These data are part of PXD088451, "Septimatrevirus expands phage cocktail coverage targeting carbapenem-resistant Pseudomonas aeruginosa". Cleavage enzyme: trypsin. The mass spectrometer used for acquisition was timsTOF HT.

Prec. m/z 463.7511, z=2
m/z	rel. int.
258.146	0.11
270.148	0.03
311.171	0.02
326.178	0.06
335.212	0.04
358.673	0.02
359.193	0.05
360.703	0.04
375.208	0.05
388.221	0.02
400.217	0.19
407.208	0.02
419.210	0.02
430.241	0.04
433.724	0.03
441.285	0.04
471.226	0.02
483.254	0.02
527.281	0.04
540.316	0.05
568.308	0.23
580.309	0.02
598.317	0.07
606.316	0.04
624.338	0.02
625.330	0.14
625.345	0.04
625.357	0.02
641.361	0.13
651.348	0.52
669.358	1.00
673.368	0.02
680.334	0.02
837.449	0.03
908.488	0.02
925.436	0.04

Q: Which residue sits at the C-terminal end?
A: It is alanine (A).

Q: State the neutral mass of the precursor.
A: Using (m/z − 1.00728) × 2, the mass is 925.488 Da.

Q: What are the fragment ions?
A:
258.146	y3+
311.171	b3-H2O+
326.178	b7-H2O++
359.193	y4+
400.217	b4+
527.281	y6+
540.316	a6+
568.308	b6+
580.309	y7-H2O+
598.317	y7+
641.361	a7+
651.348	b7-H2O+
669.358	b7+
837.449	b9+

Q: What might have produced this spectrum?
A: KAEAPATPAA, very strong, 99%